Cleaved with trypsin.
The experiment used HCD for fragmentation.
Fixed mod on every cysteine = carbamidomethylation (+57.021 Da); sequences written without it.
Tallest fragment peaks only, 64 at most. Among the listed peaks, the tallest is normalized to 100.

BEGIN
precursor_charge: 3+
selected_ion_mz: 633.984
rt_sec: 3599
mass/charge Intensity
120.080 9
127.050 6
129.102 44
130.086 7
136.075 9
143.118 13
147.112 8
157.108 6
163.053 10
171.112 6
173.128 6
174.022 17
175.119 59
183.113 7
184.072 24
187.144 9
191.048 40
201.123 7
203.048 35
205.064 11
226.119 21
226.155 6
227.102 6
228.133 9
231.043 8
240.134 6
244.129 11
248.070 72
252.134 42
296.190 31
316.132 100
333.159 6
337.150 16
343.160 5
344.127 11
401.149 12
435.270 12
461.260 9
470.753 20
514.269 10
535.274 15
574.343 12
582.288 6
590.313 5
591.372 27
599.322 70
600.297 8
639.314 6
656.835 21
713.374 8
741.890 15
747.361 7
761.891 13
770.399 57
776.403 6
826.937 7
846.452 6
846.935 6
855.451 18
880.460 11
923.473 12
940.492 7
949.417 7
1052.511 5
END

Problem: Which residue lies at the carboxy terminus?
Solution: That is arginine (R).

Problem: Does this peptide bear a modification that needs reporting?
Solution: Yes, it is modified: carbamylation on the N-terminus and oxidation on M1.

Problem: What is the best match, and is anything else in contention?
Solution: [Carbamyl]-M[Oxidation]GIGGLDKEFSDIFRR, probability 99%

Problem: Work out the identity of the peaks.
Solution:
120.080 Imm-F
143.118 int(GI-CO)
157.108 y1-H2O
163.053 a1
171.112 int(GI)
175.119 y1
184.072 b2-CH4SO
191.048 b1
228.133 int(GIG)
244.129 int(DK)
248.070 b2
296.190 y4^2
333.159 a3
343.160 int(GGLD)
461.260 y3-NH3
470.753 y7^2
535.274 y8^2
574.343 y4-NH3
590.313 y9-H2O^2
591.372 y4
599.322 y9^2
639.314 b7-CH4SO
656.835 y10^2
713.374 y11^2
741.890 y12^2
761.891 y13-NH3^2
770.399 y13^2
776.403 y6-NH3
826.937 y14^2
846.452 y15-H2O^2
846.935 y15-NH3^2
855.451 y15^2
923.473 y7-NH3
940.492 y7
1052.511 y8-NH3

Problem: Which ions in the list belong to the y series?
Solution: y1, y4, y7, y8, y9, y10, y11, y12, y13, y14 and y15.

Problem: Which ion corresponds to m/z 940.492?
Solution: Peak m/z 940.492 -> y7: the last 7 residues (FSDIFRR), charge 1+.